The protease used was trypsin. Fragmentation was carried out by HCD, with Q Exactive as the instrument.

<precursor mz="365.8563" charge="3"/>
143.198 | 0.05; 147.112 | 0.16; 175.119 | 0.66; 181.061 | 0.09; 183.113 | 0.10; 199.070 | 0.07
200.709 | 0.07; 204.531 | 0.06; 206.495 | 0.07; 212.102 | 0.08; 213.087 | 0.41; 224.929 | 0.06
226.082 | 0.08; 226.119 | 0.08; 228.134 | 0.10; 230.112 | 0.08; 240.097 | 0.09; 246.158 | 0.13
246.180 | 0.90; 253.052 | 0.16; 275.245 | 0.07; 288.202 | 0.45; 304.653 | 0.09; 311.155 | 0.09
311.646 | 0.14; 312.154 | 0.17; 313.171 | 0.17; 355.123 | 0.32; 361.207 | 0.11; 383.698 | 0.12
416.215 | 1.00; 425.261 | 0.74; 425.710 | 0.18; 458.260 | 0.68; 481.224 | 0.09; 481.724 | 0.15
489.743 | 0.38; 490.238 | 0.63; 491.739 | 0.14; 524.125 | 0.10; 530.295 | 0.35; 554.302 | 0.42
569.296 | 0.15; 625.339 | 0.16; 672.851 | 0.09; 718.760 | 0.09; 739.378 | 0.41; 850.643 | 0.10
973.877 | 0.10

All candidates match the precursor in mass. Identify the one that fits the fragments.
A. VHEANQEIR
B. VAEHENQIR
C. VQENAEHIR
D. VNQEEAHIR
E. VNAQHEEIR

The answer is C, VQENAEHIR. Number of matched b and y ions: 2 for A, 3 for B, 8 for C, 5 for D and 2 for E.

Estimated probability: 99%
Peak assignments: y3 425.261; y1 175.119; y8-NH3 2+ 490.238; y2 288.202; y4 554.302; y6 739.378; y8-H2O 2+ 489.743; y7-H2O 2+ 425.710; y5 2+ 313.171; y5 625.339; b2 228.134